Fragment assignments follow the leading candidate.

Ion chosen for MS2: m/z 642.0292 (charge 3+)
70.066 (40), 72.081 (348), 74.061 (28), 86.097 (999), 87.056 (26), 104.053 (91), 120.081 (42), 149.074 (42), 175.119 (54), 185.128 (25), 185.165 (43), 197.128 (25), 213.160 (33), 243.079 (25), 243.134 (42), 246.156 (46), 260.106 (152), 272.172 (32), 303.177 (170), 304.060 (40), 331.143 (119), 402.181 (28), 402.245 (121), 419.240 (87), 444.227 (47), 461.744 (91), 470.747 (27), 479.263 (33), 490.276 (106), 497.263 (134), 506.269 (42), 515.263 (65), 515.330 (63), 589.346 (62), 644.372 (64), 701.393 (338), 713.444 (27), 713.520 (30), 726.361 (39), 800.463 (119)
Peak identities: immonium P at 70.066; immonium V at 72.081; immonium T at 74.061; immonium L/I at 86.097; immonium N at 87.056; immonium M at 104.053; y1 at 175.119; int. AI at 185.128; int. LV-CO at 185.165; int. LV at 213.160; b2-NH3 at 243.079; int. EL at 243.134; y2 at 246.156; b2 at 260.106; y3 at 303.177; b3 at 331.143; y4 at 402.245; b4 at 444.227; b5 at 515.263; y5 at 515.330; y6 at 644.372; y7 at 701.393; b7 at 726.361; y8 at 800.463
Match: MQAIAPNLTALVGELVGAR
How sure: secure
Modifications: none
Calculated monoisotopic mass: 1923.0612 Da
Bonds covered: 13 of 18
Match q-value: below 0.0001
From protein: Nucleolar protein 58 (CNAG_05976, J9VP81)
Location: 290-308
Organism: Cryptococcus neoformans
Neutral mass: 1923.066 Da

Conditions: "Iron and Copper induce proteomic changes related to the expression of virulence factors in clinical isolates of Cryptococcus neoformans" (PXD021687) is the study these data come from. The sample derives from Cryptococcus neoformans VNI. The protease used was trypsin. Measured on Q Exactive HF.